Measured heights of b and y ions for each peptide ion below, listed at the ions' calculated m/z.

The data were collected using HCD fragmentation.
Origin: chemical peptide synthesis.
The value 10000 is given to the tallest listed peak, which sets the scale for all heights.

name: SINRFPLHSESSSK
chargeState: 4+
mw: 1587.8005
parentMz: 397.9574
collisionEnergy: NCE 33
ions:
  147.113: 6035  # y1
  201.123: 2756  # b2
  234.145: 3113  # y2
  236.137: 633  # b4^2+
  309.672: 417  # b5^2+
  321.177: 2009  # y3
  381.175: 5518  # y7^2+
  408.209: 4082  # y4
  425.554: 197  # y11^3+
  437.717: 507  # y8^2+
  452.562: 210  # b12^3+
  463.569: 4204  # y12^3+
  471.267: 2163  # b4
  483.269: 860  # b8^2+
  486.243: 1285  # y9^2+
  501.263: 1233  # y13^3+
  537.251: 2036  # y5
  591.307: 403  # b10^2+
  618.336: 462  # b5
  624.284: 10000  # y6
  634.823: 182  # b11^2+
  694.849: 365  # y12^2+
  761.342: 3513  # y7
  828.473: 591  # b7
  874.427: 718  # y8

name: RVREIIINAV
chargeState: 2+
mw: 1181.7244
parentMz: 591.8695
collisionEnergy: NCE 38
ions:
  118.086: 1455  # y1
  189.123: 1941  # y2
  303.166: 598  # y3
  327.706: 2463  # b5^2+
  384.248: 4011  # b6^2+
  412.278: 1190  # b3
  440.790: 2250  # b7^2+
  497.811: 10000  # b8^2+
  533.330: 1619  # b9^2+
  767.489: 1721  # b6
  994.616: 996  # b8
  1026.631: 557  # y9

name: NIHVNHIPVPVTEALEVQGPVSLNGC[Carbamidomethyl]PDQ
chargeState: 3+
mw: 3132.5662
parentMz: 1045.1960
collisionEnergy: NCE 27
ions:
  147.076: 1483  # y1
  262.103: 1224  # y2
  359.156: 10000  # y3
  365.193: 466  # b3
  414.727: 227  # b7^2+
  463.254: 190  # b8^2+
  464.262: 385  # b4
  512.788: 809  # b9^2+
  519.187: 846  # y4
  561.314: 307  # b10^2+
  576.208: 242  # y5
  578.305: 229  # b5
  610.849: 606  # b11^2+
  661.372: 373  # b12^2+
  690.251: 682  # y6
  715.363: 759  # b6
  725.894: 1646  # b13^2+
  761.412: 3975  # b14^2+
  803.335: 362  # y7
  817.954: 1482  # b15^2+
  828.448: 3923  # b7
  882.476: 4604  # b16^2+
  890.367: 973  # y8
  925.500: 198  # b8
  932.010: 1686  # b17^2+
  996.039: 1259  # b18^2+
  1024.550: 4580  # b19^2+
  1024.569: 4580  # b9
  1073.076: 207  # b20^2+
  1086.488: 966  # y10
  1122.610: 988  # b21^2+
  1143.510: 1833  # y11
  1166.126: 150  # b22^2+
  1220.690: 702  # b11
  1222.668: 600  # b23^2+
  1271.568: 673  # y12
  1279.690: 345  # b24^2+
  1308.201: 368  # b25^2+
  1321.738: 160  # b12
  1370.637: 268  # y13
  1388.216: 1302  # b26^2+
  1450.780: 240  # b13
  1494.256: 204  # b28^2+
  1521.817: 161  # b14
  1634.901: 233  # b15
  1763.944: 414  # b16
  1863.012: 400  # b17
  1991.071: 295  # b18

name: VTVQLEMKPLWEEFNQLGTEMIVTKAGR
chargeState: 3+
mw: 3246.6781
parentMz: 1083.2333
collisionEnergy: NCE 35
ions:
  175.119: 2466  # y1
  201.123: 4275  # b2
  232.140: 1083  # y2
  303.178: 1801  # y3
  431.272: 1470  # y4
  532.320: 3057  # y5
  541.334: 863  # b5
  553.305: 893  # y10^2+
  631.389: 3723  # y6
  670.377: 826  # b6
  744.473: 1532  # y7
  875.513: 2271  # y8
  1004.556: 1910  # y9
  1043.537: 737  # b17^2+
  1105.603: 2147  # y10
  1139.649: 496  # b10
  1162.625: 10000  # y11
  1275.709: 4653  # y12
  1403.767: 765  # y13
  1517.810: 1749  # y14

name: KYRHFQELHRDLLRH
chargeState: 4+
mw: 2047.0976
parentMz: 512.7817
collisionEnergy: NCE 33
ions:
  156.077: 9468  # y1
  292.166: 137  # b2
  293.166: 966  # b4^2+
  312.178: 160  # y2
  366.701: 1017  # b5^2+
  405.241: 751  # y6^2+
  425.262: 267  # y3
  430.730: 394  # b6^2+
  448.267: 403  # b3
  465.918: 254  # b10^3+
  473.770: 869  # y7^2+
  488.600: 1165  # y11^3+
  495.251: 529  # b7^2+
  504.260: 4265  # b11^3+
  530.312: 1547  # y8^2+
  534.287: 693  # y12^3+
  538.346: 786  # y4
  541.955: 238  # b12^3+
  551.793: 244  # b8^2+
  585.326: 764  # b4
  586.320: 2451  # y13^3+
  594.833: 2722  # y9^2+
  631.683: 466  # b14^3+
  640.675: 10000  # y14^3+
  653.373: 665  # y5
  658.863: 2384  # y10^2+
  732.394: 2098  # b5
  732.397: 2098  # y11^2+
  800.926: 453  # y12^2+

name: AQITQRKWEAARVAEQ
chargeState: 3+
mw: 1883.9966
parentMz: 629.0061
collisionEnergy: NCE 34
ions:
  147.076: 1295  # y1
  200.103: 6348  # b2
  276.119: 113  # y2
  313.187: 346  # b3
  347.156: 66  # y3
  413.748: 44  # b7^2+
  414.235: 109  # b4
  446.225: 99  # y4
  506.788: 311  # b8^2+
  530.265: 58  # y9^2+
  542.293: 58  # b5
  571.309: 148  # b9^2+
  594.312: 276  # y10^2+
  602.326: 206  # y5
  672.363: 675  # y11^2+
  673.363: 736  # y6
  698.394: 126  # b6
  720.397: 263  # b12^2+
  736.392: 1236  # y12^2+
  744.400: 1962  # y7
  786.916: 7236  # y13^2+
  805.450: 153  # b14^2+
  826.489: 667  # b7
  843.458: 10000  # y14^2+
  869.971: 645  # b15^2+
  873.442: 1591  # y8
  907.487: 379  # y15^2+
  1059.522: 970  # y9
  1187.617: 464  # y10

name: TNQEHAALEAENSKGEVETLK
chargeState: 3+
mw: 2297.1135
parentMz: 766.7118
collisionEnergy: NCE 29
ions:
  147.113: 4810  # y1
  216.098: 2209  # b2
  260.197: 2379  # y2
  344.156: 2021  # b3
  361.245: 3315  # y3
  452.261: 1260  # y8^2+
  473.199: 1870  # b4
  490.287: 1656  # y4
  495.777: 1791  # y9^2+
  497.733: 1934  # b9^2+
  533.252: 2004  # b10^2+
  552.798: 3269  # y10^2+
  589.356: 1801  # y5
  597.773: 1086  # b11^2+
  610.258: 2440  # b5
  617.320: 1539  # y11^2+
  652.838: 4412  # y12^2+
  681.295: 3557  # b6
  698.310: 616  # b13^2+
  717.360: 1687  # y13^2+
  752.332: 5146  # b7
  773.902: 2115  # y14^2+
  775.420: 10000  # y7
  809.420: 4883  # y15^2+
  844.939: 5850  # y16^2+
  855.390: 1406  # b16^2+
  865.416: 3318  # b8
  903.515: 2622  # y8
  913.468: 8965  # y17^2+
  969.445: 2250  # b18^2+
  977.989: 3772  # y18^2+
  990.547: 2837  # y9
  994.459: 4795  # b9
  1019.969: 1134  # b19^2+
  1042.019: 1951  # y19^2+
  1065.496: 2803  # b10
  1076.511: 1001  # b20^2+
  1104.589: 2800  # y10
  1194.539: 3171  # b11
  1233.632: 497  # y11
  1304.669: 1407  # y12
  1308.582: 1355  # b12
  1395.614: 1403  # b13

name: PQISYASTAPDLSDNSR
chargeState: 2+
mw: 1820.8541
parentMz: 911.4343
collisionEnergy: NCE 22
ions:
  175.119: 164  # y1
  226.119: 4312  # b2
  262.151: 86  # y2
  339.203: 3418  # b3
  376.194: 702  # y3
  426.235: 1409  # b4
  491.221: 289  # y4
  578.253: 799  # y5
  589.298: 995  # b5
  660.335: 1794  # b6
  691.337: 1073  # y6
  747.367: 688  # b7
  798.879: 104  # y15^2+
  806.364: 188  # y7
  848.415: 543  # b8
  862.908: 176  # y16^2+
  903.417: 10000  # y8
  919.452: 1929  # b9
  974.454: 2532  # y9
  1075.501: 1472  # y10
  1131.532: 335  # b11
  1162.533: 2698  # y11
  1233.571: 2274  # y12
  1244.616: 250  # b12
  1396.634: 817  # y13
  1446.675: 99  # b14
  1483.666: 1672  # y14
  1596.750: 1052  # y15

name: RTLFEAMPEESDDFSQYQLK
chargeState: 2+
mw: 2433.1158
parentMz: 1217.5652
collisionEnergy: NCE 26
ions:
  260.197: 1185  # y2
  388.255: 1195  # y3
  551.319: 1105  # y4
  647.351: 1042  # b5
  679.377: 1102  # y5
  766.409: 1479  # y6
  849.429: 10000  # b7
  913.478: 5015  # y7
  1023.941: 1776  # b17^2+
  1028.505: 3660  # y8
  1075.524: 936  # b9
  1087.970: 3086  # b18^2+
  1144.512: 4890  # b19^2+
  1204.567: 1624  # b10
  1406.626: 2866  # b12
  1521.653: 3594  # b13
  1585.702: 3777  # y13

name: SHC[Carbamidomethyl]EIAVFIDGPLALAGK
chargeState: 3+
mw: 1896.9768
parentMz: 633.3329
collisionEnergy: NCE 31
ions:
  147.113: 831  # y1
  204.134: 917  # y2
  225.098: 545  # b2
  275.171: 1599  # y3
  335.218: 1152  # y7^2+
  349.650: 584  # b6^2+
  363.729: 377  # y8^2+
  385.129: 440  # b3
  388.255: 1809  # y4
  399.184: 854  # b7^2+
  459.293: 1636  # y5
  472.718: 435  # b8^2+
  514.171: 1438  # b4
  572.377: 510  # y6
  627.255: 2214  # b5
  669.429: 2988  # y7
  698.293: 7681  # b6
  726.451: 5781  # y8
  797.361: 8999  # b7
  841.478: 10000  # y9
  944.429: 4385  # b8
  954.562: 2423  # y10
  1057.514: 141  # b9
  1101.630: 743  # y11

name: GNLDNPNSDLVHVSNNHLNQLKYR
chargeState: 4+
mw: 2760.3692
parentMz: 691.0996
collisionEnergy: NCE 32
ions:
  172.072: 8315  # b2
  175.119: 919  # y1
  285.156: 1470  # b3
  338.182: 840  # y2
  400.183: 943  # b4
  411.235: 174  # y6^2+
  466.277: 719  # y3
  467.777: 481  # y7^2+
  495.936: 65  # y12^3+
  514.226: 525  # b5
  536.307: 782  # y8^2+
  541.622: 1282  # y13^3+
  574.645: 418  # y14^3+
  579.361: 539  # y4
  593.328: 312  # y9^2+
  612.339: 440  # y15^3+
  650.349: 354  # y10^2+
  650.682: 437  # y16^3+
  679.692: 863  # y17^3+
  693.865: 2891  # y11^2+
  707.420: 573  # y5
  717.707: 1342  # y18^3+
  743.400: 2581  # y12^2+
  750.058: 10000  # y19^3+
  788.072: 781  # y20^3+
  811.929: 5146  # y13^2+
  821.463: 2903  # y6
  826.414: 335  # y21^3+
  861.463: 2003  # y14^2+
  918.005: 1091  # y15^2+
  934.547: 1257  # y7
  975.519: 849  # y16^2+
  1019.035: 1932  # y17^2+
  1071.606: 302  # y8
  1076.056: 1378  # y18^2+
  1124.583: 1008  # y19^2+
  1185.649: 162  # y9
  1299.692: 118  # y10
  1386.724: 777  # y11
  1485.792: 239  # y12
  1622.851: 157  # y13

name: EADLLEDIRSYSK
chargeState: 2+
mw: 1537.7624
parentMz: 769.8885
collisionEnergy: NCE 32
ions:
  147.113: 1180  # y1
  201.087: 713  # b2
  234.145: 2241  # y2
  316.114: 7261  # b3
  377.216: 137  # y6^2+
  397.208: 457  # y3
  429.198: 2776  # b4
  434.730: 90  # y7^2+
  484.240: 865  # y4
  499.251: 383  # y8^2+
  542.282: 1005  # b5
  555.793: 1414  # y9^2+
  612.335: 2964  # y10^2+
  640.341: 1899  # y5
  653.320: 153  # b11^2+
  669.849: 2263  # y11^2+
  671.325: 229  # b6
  696.836: 39  # b12^2+
  705.367: 1063  # y12^2+
  753.425: 7671  # y6
  786.352: 319  # b7
  868.452: 4231  # y7
  899.436: 55  # b8
  997.495: 10000  # y8
  1055.537: 388  # b9
  1110.579: 7422  # y9
  1142.569: 315  # b10
  1223.663: 1472  # y10
  1305.632: 713  # b11
  1338.690: 1354  # y11
  1392.664: 577  # b12
  1409.727: 58  # y12